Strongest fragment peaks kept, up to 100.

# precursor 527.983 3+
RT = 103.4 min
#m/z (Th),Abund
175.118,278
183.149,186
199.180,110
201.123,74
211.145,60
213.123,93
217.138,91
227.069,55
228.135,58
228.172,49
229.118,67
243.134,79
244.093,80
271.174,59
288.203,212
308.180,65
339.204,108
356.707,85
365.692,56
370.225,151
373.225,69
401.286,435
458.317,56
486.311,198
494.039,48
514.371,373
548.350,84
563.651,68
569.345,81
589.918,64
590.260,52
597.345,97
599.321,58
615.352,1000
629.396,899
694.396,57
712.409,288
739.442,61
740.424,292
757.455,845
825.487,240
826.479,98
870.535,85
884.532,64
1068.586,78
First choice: KLMIEPLQDILIR
Certainty: very high, 99%
Close rivals: none in contention
PTMs: none | Molecular formula: C72H128N18O19S | Share of listed intensity explained: 85% | Backbone bonds with an ion: 10 of 12 | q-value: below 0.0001 | Protein: Cullin-2 (Cul2, G3HT32) | Organism: Cricetulus griseus | Order taken from the database: K1-M3
Annotated peaks:
y1 175.118
y2 288.203
y3 401.286
y4 514.371
y5 629.396
y6 757.455
y7 870.535
b3 373.225
b4 486.311
b5 615.352
b5²⁺ 308.180
b6 712.409
b6²⁺ 356.707
b7 825.487
b9 1068.586
y2-NH3 271.174
y6-H2O 739.442
y6-NH3 740.424
y6-H2O²⁺ 370.225
b5-H2O 597.345
b6-H2O 694.396
a4 458.317
internal PL-CO 183.149
internal DI-CO 201.123
internal PL 211.145
internal DI 229.118
internal IE 243.134
internal QD 244.093
internal PLQ 339.204

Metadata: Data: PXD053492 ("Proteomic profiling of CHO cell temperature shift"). The sample was taken from Cricetulus griseus. The sample: strain: CHO-K1 (monoclonal antibody producing); material: cells; medium: SFM-II; treatment: 37 °C (no shift). The proteins had been digested by trypsin. MS instrument: Orbitrap Eclipse | fragmentation: HCD.